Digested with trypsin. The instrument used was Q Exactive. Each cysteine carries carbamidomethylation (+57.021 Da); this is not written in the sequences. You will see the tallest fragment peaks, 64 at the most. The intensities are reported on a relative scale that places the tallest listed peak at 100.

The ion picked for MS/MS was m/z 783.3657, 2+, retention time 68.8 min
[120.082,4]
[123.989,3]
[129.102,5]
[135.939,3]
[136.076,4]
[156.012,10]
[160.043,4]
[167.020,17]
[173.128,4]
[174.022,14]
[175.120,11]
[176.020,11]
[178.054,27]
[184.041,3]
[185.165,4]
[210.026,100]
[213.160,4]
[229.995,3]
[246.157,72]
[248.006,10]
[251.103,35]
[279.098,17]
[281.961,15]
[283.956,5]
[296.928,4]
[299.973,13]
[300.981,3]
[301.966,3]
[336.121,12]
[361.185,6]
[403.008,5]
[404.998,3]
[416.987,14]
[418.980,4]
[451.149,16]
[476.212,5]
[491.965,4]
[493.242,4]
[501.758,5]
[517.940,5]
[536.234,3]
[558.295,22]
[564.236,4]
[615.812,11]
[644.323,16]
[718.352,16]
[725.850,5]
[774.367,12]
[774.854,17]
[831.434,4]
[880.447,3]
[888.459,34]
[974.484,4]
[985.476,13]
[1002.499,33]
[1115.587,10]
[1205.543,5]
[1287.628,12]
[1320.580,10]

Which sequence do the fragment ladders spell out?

Given a precursor m/z of 783.3657 and a charge of 2+, the neutral mass equals 1564.717 Da.

In the y series, reading runs from the C-terminus and begins at water plus a proton (19.018):
y1 175.120: +156.102 = R
y2 246.157: +71.037 = A
y3 361.185: +115.028 = D
y4 476.212: +115.027 = D
y6 718.352: +242.140 = a gap, perhaps E + L/I, or K + N
y7 831.434: +113.082 = L/I
y8 888.459: +57.025 = G
y9 1002.499: +114.040 = N
y10 1115.587: +113.088 = L/I
y12 1287.628: +172.041 = a gap, perhaps D + G
Delta (MH+ - last y): 278.10 = a gap, perhaps D + Y, or F + M

b ions read from the N-terminal end; the starting point is a proton (1.007):
b2 279.098: +278.091 = a gap, perhaps D + Y, or F + M, or M + M(+15.99)
b3 336.121: +57.023 = G
b4 451.149: +115.028 = D
b5 564.236: +113.087 = L/I
b ion 1205.543: +641.307 = a gap, left open
b ion 1320.580: +115.037 = D
Delta mass, final b ion to full peptide (MH+ minus water): 227.13 = a gap, perhaps A + R, or L/I + N, or Q + V

Result: <278.091>GDLNGL<242.140>DDAR, incomplete where a mass is shown. L = Leu or Ile.

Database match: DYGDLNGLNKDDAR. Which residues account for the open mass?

278.091: DY, 278.090 by calculation
242.140: NK, 242.138 by calculation
Peptide mass: 1564.712 Da (calculated).

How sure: 0.99
Fragment annotation: {"y1": 175.120, "y2": 246.157, "y3": 361.185, "y4": 476.212, "y6": 718.352, "y7": 831.434, "y8": 888.459, "y9": 1002.499, "y9²⁺": 501.758, "y10": 1115.587, "y10²⁺": 558.295, "y11²⁺": 615.812, "y12": 1287.628, "y12²⁺": 644.323, "y13²⁺": 725.850, "b2": 279.098, "b3": 336.121, "b4": 451.149, "b5": 564.236, "b11": 1205.543, "b12": 1320.580, "y9-NH3": 985.476, "y9-NH3²⁺": 493.242, "a2": 251.103, "a5": 536.234, "precursor-H2O²⁺": 774.367, "precursor-NH3²⁺": 774.854, "imm. Y": 136.076}